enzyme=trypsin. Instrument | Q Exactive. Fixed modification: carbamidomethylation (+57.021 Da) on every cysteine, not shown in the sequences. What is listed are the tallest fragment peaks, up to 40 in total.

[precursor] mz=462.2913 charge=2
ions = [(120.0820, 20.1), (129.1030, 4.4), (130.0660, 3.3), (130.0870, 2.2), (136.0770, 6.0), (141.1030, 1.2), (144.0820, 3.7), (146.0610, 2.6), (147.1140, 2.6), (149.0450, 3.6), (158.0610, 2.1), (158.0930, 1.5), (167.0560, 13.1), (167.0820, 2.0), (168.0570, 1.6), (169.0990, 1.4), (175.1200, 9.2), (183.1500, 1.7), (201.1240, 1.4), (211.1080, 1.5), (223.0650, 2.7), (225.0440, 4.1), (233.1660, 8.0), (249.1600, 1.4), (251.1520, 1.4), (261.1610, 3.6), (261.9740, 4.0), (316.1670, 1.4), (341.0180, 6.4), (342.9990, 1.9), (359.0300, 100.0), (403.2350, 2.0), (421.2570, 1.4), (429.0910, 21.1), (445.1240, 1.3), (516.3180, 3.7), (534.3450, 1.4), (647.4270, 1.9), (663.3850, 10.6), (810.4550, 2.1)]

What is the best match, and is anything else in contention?
YILVLFR
Assignment confidence: high
Other contenders: none

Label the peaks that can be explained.
- F immonium, 120.0820
- y1, 175.1200
- Y immonium, 136.0770
- y5, 647.4270
- y1-NH3, 158.0930
- a2, 249.1600
- y4, 534.3450

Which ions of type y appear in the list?
y1, y4 and y5.